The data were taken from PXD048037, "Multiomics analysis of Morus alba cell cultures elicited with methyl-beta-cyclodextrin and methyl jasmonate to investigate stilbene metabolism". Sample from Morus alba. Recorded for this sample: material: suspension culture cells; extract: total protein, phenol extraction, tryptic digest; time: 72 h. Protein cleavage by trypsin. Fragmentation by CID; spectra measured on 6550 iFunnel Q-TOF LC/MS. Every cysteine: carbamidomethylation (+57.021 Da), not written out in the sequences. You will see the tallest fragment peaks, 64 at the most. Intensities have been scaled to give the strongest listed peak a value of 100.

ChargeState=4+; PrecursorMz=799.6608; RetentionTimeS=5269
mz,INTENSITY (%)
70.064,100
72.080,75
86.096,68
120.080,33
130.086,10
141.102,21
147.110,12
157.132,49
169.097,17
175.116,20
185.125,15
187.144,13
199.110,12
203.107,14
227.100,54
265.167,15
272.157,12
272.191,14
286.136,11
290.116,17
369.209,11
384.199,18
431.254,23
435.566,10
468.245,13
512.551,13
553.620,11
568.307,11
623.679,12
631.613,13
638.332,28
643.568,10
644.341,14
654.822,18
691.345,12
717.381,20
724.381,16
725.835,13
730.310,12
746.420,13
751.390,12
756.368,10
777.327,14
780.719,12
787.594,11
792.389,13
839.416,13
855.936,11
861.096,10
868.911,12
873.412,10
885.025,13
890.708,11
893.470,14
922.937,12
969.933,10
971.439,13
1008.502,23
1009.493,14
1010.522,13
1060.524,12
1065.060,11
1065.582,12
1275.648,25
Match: AITTGWLHPTINQFNPEPAVDFDTVANVK
Conf.: highly likely
Runners-up: none close
Mods: none | Calculated monoisotopic mass: 3194.6037 Da | Precursor mass error: +3.3 ppm | Backbone bonds with an ion: 9 of 28 | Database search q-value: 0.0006 | From protein: 3-oxoacyl-[acyl-carrier-protein] synthase (L484_021702, W9S6R3) | Position in protein: 400-428 | Residues whose order the peaks leave open: A1-I2, T3-Q13, F14-N15, P16-E17, A19-V20, F22-V25, A26-V28
Peak identities: y1 at 147.11, y4 at 431.25, y8 at 893.47, y9 at 1008.50, y12 at 1275.65, y12++ at 638.33, y14++ at 751.39, b2 at 185.13, b13++ at 717.38, b18++ at 1009.49, y1-NH3 at 130.09, y16-NH3++ at 873.41, b4-H2O at 369.21, b12-H2O++ at 644.34, b15-NH3++ at 839.42, a2 at 157.13, internal-PA-CO at 141.10, internal-PA at 169.10, internal-PE at 227.10, internal-TVA at 272.16, internal-AVD at 286.14, immonium P at 70.06, immonium V at 72.08, immonium L/I at 86.10, immonium F at 120.08